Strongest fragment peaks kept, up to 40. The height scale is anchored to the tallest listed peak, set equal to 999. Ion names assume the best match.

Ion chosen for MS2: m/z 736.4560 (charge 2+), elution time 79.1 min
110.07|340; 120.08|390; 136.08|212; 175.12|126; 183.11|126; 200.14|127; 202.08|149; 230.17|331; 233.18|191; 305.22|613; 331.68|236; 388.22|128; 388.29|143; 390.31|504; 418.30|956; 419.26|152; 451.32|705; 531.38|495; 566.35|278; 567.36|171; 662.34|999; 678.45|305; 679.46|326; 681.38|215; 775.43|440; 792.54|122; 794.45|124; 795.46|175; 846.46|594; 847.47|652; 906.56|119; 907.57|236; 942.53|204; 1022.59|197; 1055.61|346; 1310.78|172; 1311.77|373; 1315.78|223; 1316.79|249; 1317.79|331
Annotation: 120.08 = imm F | 305.22 = intact tag | 390.31 = a_1 | 418.30 = b_1 | 451.32 = y_1 | 531.38 = b_2 | 566.35 = y_2 | 678.45 = b_3 | 681.38 = y_3 | 794.45 = y_4 | 906.56 = b_5
Rank 1: (+304.21)-ILFLDDK(+304.21)
Reliability: firm, 99%
Not ruled out: none close
Modifications: a TMTpro tag on the N-terminus and a TMTpro tag on K7
Molecular formula: C57[13C]14H116N10[15N]4O18
Theoretical neutral mass: 1470.8943 Da
Cleavages seen: 6 of 6
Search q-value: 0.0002
Order not fixed by the main ion series: none

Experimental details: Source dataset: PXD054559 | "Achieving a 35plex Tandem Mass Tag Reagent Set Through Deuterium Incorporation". The sample material stems from Homo sapiens. Experimental condition: material: cells. The proteins were cleaved with trypsin. Ions fragmented via HCD.